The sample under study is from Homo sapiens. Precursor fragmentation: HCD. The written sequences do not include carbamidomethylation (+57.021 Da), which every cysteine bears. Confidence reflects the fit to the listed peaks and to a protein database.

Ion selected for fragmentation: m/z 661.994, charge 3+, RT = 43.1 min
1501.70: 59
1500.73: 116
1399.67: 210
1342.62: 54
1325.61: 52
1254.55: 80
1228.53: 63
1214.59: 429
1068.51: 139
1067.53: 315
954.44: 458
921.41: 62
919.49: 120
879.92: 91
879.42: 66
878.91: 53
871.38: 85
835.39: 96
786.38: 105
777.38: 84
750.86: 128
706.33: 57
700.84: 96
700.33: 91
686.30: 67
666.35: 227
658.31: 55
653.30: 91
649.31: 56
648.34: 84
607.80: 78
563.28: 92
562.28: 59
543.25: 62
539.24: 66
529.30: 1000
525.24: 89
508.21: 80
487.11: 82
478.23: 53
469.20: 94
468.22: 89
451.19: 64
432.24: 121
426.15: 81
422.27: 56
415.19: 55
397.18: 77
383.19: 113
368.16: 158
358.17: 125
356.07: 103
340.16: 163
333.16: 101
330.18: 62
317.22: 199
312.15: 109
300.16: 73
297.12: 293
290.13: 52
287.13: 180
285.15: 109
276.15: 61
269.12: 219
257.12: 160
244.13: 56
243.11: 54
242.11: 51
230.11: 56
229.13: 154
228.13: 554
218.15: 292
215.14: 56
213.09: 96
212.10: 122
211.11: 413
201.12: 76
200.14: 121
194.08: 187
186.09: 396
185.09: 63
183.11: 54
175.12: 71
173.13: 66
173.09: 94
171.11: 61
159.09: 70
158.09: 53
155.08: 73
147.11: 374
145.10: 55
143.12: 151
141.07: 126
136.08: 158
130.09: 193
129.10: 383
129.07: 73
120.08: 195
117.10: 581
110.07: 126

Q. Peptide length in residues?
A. Residue count: 19.

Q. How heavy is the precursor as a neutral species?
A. The m/z less the proton mass (1.00728), all multiplied by 3, is 1982.960 Da.

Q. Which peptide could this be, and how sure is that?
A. VQGGAATGQFLCQHPDVAK [0.99]

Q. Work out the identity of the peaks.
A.
- y1, 147.11
- y2, 218.15
- y3, 317.22
- y4, 432.24
- y5, 529.30
- y6, 666.35
- y8, 954.44
- y9, 1067.53
- y10, 1214.59
- y10²⁺, 607.80
- y12, 1399.67
- y12²⁺, 700.33
- y13, 1500.73
- y13²⁺, 750.86
- y14²⁺, 786.38
- y17²⁺, 878.91
- b2, 228.13
- b3, 285.15
- y1-H2O, 129.10
- y1-NH3, 130.09
- y2-NH3, 201.12
- y6-H2O, 648.34
- y7-NH3, 777.38
- b2-NH3, 211.11
- a2, 200.14
- int(GA), 129.07
- int(VA-CO), 143.12
- int(AT-CO), 145.10
- int(AT-H2O), 155.08
- int(QG-CO), 158.09
- int(VA), 171.11
- int(AT), 173.09
- int(PD-CO), 185.09
- int(QG), 186.09
- int(ATG-H2O), 212.10
- int(PD), 213.09
- int(ATG), 230.11
- int(QGG), 243.11
- int(AAT), 244.13
- int(GGAA), 257.12
- int(TGQ-H2O), 269.12
- int(TGQ), 287.13
- int(PDV), 312.15
- int(GQF), 333.16
- int(ATGQ), 358.17
- int(PDVA), 383.19
- int(CQH), 426.15
- int(LCQH), 539.24
- imm. H, 110.07
- imm. F, 120.08
- y12²⁺ M+1, 700.84
- y17²⁺ M+1, 879.42
- y17²⁺ M+2, 879.92

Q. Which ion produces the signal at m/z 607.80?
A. m/z 607.80 = y10²⁺; the last 10 residues (FLCQHPDVAK), charge 2+.

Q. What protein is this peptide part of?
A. 4-trimethylaminobutyraldehyde dehydrogenase (ALDH9A1, P49189), residues 209 to 227.